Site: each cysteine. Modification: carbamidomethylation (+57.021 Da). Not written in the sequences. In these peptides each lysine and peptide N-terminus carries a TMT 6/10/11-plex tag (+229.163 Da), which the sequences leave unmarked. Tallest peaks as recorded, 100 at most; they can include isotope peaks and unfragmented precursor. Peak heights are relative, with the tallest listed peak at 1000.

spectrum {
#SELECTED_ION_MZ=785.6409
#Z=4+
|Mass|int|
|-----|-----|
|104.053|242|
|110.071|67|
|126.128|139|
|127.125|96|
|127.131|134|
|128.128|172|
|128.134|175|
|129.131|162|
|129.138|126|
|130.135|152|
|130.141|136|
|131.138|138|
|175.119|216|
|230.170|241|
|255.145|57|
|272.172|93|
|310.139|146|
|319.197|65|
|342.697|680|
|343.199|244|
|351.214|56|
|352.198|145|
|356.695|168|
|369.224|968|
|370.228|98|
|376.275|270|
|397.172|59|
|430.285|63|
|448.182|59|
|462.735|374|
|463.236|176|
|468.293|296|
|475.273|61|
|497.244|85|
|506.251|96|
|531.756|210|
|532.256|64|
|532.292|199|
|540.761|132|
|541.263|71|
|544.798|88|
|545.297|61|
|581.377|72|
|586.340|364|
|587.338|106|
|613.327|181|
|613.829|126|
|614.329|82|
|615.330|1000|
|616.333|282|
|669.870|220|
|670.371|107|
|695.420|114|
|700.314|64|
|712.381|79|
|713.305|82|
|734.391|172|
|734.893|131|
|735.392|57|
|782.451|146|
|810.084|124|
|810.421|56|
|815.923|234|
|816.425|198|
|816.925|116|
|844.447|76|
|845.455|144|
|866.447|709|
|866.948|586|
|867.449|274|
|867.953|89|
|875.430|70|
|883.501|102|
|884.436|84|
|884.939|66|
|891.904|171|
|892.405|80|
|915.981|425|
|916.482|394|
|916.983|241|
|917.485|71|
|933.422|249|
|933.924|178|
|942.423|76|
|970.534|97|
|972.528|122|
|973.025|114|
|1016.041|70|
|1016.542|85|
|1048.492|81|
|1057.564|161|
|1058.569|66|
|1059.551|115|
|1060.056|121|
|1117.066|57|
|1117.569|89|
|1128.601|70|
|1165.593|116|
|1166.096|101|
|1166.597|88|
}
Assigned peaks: 376.28 y1 +K; 845.46 y5; 544.80 y7^2+ +SR; 613.33 y8^2+ +H; 669.87 y9^2+ +L; 734.39 y10^2+ +E; 815.92 y11^2+ +Y; 866.45 y12^2+ +T; 915.98 y13^2+ +V; 972.53 y14^2+ +L; 1016.04 y15^2+ +S; 1059.55 y16^2+ +S; 1117.07 y17^2+ +D; 1165.59 y18^2+ +P; 475.27 b3 +STG; 532.29 b4 +G; 713.31 b5 +T[+79.9663]; 615.33 b5-H3PO4; 712.38 b6-H3PO4; 310.14 int PPD; 397.17 int PPDS; 110.07 immonium H; 230.17 whole tag; 126.13 tag reporter; 127.13 tag reporter; 127.13 tag reporter; 128.13 tag reporter; 128.13 tag reporter; 129.13 tag reporter; 129.14 tag reporter; 130.14 tag reporter; 130.14 tag reporter; 131.14 tag reporter; 545.30 y7^2+ isotope; 613.83 y8^2+ isotope; 614.33 y8^2+ 2nd isotope; 616.33 b5-H3PO4 isotope; 670.37 y9^2+ isotope; 734.89 y10^2+ isotope; 735.39 y10^2+ 2nd isotope; 816.43 y11^2+ isotope; 816.93 y11^2+ 2nd isotope; 866.95 y12^2+ isotope; 867.45 y12^2+ 2nd isotope; 867.95 y12^2+ 3rd isotope; 916.48 y13^2+ isotope; 916.98 y13^2+ 2nd isotope; 917.49 y13^2+ 3rd isotope; 973.03 y14^2+ isotope; 1016.54 y15^2+ isotope; 1060.06 y16^2+ isotope; 1117.57 y17^2+ isotope; 1166.10 y18^2+ isotope; 1166.60 y18^2+ 2nd isotope
Plausible peptides:
#1 STGGT[+79.9663]PPDSSLVTYELHSRPEQDK (0.99)
PTMs: phosphorylation on T5 | Elemental formula: C126[13C]8H214N33[15N]2O49P | Intensity explained: 57% | Cleavages seen: 17 of 23 | From protein: Dynactin subunit 2 (Dctn2, Q6AYH5) | Residues: 195-218 | Measured neutral mass: 3138.534 Da | Residues whose order the peaks leave open: S1-G3, S18-R19, P20-D23

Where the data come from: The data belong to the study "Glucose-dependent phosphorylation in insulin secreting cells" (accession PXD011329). This sample is of Rattus norvegicus origin. Recorded for this sample: strain: INS-1E; material: cell lysate; medium: Krebs-Ringer bicarbonate HEPES buffer; extract: TiO2 phosphopeptide-enriched; multiplexed conditions: high glucose 16.7 mM and low glucose 2.5 mM at 5, 30 and 60 min. Proteolytic enzyme: trypsin. The instrument in this experiment was LTQ Orbitrap Elite.